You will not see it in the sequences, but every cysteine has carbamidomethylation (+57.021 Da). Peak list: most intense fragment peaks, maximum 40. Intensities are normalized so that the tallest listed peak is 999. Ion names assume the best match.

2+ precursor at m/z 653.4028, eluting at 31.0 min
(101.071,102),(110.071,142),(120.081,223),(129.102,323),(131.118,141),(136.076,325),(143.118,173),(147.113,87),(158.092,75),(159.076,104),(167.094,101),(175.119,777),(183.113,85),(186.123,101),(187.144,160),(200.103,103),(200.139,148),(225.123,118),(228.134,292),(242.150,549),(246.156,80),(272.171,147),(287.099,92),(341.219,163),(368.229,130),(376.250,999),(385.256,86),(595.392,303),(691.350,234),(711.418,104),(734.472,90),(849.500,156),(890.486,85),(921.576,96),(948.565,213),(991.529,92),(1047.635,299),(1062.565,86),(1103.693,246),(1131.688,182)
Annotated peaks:
175.119 → y_1 +R
385.256 → y_3 +PI
595.392 → y_5 +PL
376.250 → y_6(2+) +R
242.150 → b_2 +LQ
341.219 → b_3 +V
711.418 → b_6 +VDR
1131.688 → b_10
158.092 → y_1-NH3
368.229 → y_3-NH3
734.472 → y_6-NH3
849.500 → y_7-NH3
948.565 → y_8-NH3
1047.635 → y_9-NH3
225.123 → b_2-NH3
1103.693 → a_10
200.139 → internal QV-CO
228.134 → internal QV
101.071 → immonium Q
Rank 1: LQVVDRPLPIR [almost certain, 99%]
Mods: none | Precursor mass error: -1.4 ppm | Explained intensity: 63% | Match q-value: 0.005 | Source protein: Fatty acid synthase (FASN, F7DDN1) | Location: 452-462 | Organism: Equus caballus | Observed mass: 1304.791 Da | Residues the ladder does not order: L1-Q2, V4-D5, P7-L8, P9-I10

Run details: The sample was sourced from Equus caballus. Conditions of this sample: material: embryo (conceptus). The protease used was trypsin. Instrument and fragmentation method: Q Exactive HF, HCD.